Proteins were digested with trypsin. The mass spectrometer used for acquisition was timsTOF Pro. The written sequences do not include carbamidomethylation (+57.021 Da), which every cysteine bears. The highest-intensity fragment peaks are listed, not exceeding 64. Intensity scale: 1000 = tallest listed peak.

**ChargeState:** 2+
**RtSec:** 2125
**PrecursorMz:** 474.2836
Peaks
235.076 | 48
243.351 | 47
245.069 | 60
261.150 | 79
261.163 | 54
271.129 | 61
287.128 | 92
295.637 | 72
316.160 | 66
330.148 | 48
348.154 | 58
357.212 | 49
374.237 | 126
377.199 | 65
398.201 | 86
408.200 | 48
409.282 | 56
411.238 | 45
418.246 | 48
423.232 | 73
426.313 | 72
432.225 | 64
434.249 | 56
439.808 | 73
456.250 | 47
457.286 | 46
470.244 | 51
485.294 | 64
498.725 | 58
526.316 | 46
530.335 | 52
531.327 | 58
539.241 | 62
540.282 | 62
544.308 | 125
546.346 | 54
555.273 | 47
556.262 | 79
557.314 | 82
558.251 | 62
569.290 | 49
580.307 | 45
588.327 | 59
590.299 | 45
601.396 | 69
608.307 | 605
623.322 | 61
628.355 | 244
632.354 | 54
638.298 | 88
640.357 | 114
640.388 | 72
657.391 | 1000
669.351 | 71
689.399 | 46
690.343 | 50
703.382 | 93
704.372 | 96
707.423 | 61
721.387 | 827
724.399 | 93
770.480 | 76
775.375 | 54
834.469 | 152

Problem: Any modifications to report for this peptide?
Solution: Yes, it is modified: oxidation on M5.

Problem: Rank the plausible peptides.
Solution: LILSM(+15.99)INK [almost certain]

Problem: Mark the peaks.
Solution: 357.212 [y(3)-NH3], 374.237 [y(3)], 409.282 [b(4)-H2O], 544.308 [y(5)-CH4SO], 590.299 [y(5)-H2O], 608.307 [y(5)], 657.391 [y(6)-CH4SO], 703.382 [y(6)-H2O], 704.372 [y(6)-NH3], 721.387 [y(6)], 770.480 [y(7)-CH4SO], 834.469 [y(7)]

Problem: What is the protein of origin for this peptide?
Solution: Hypothetical glycine betaine/L-proline ABC transporter, periplasmic glycine betaine-binding protein (BruAb1_1566, Q57BU2), residues 165 to 172.

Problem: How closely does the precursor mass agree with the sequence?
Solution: Error in ppm: +0.5 (calculated m/z 474.2833).

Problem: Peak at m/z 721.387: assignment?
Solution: m/z 721.387, ion y(6), the last 6 residues (LSMINK), charge 1+.

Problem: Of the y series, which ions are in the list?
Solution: y3, y5, y6 and y7.